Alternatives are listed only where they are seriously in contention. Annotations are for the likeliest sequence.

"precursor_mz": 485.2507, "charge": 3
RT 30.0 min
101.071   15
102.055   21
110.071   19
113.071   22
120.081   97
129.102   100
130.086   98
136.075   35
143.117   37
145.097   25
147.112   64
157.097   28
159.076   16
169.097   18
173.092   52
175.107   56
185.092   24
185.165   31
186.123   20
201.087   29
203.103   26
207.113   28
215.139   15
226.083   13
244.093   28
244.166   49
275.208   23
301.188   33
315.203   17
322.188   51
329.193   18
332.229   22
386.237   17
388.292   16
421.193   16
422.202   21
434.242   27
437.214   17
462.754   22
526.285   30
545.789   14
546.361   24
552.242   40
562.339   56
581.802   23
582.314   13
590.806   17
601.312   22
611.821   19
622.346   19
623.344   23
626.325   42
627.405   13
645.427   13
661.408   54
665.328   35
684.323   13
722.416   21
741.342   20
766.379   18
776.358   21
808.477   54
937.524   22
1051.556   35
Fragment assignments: -
Putative peptide: none found
Observed mass: 1452.730 Da

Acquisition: The sample material stems from Mus musculus. The sample: material: keratinocytes; genotype: Cre-inducible TurboID-MAP3K1 transgenic. Digestion was done with trypsin. These are HCD spectra acquired on Orbitrap Eclipse.